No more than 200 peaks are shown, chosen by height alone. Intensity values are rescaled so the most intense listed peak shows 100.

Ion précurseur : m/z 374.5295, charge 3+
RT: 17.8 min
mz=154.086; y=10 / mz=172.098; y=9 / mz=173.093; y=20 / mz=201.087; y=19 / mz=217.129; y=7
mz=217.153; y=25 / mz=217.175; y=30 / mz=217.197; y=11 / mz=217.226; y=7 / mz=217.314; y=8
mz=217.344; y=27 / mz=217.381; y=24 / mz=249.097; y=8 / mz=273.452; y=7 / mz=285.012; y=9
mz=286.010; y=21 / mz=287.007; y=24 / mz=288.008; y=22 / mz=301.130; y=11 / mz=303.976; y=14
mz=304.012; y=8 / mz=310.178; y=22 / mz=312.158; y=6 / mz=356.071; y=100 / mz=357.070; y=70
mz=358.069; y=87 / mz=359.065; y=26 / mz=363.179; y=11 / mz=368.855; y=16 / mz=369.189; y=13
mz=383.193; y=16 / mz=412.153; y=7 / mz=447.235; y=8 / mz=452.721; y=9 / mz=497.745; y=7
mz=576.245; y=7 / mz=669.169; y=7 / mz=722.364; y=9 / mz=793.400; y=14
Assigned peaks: 310.178 = y2 | 312.158 = b3-NH3 | 368.855 = p-NH3+++ | 369.189 = p-NH3+++ isotope | 383.193 = b4-NH3 | 447.235 = y3 | 452.721 = y7-H2O++ | 722.364 = y5 | 793.400 = y6
Leading candidate: KAEAFQHYK
ID confidence: 90%
Runners-up: -
Formula: C52H76N14O14
Theoretical neutral mass: 1120.5665 Da
Mass error: +0.1 ppm
Matched intensity: 15%
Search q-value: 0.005
Protein: Flotillin (flot1a, Q7ZZ76)
Observed mass: 1120.567 Da
Residues whose order the peaks leave open: K1-E3, F5-Q6, Y8-K9

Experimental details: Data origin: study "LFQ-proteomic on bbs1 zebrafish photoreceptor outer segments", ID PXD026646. The sample was sourced from Danio rerio. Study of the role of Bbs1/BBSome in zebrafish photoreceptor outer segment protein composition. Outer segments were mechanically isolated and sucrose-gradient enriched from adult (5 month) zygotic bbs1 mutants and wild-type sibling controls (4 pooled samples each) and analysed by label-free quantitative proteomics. The sample: material: photoreceptor outer segments (retina); genotype: bbs1 knockout; time: adult, 5 months; extract: sucrose gradient enriched outer segments. Proteins were proteolysed with trypsin. Fragmentation: HCD; instrument: Q Exactive HF.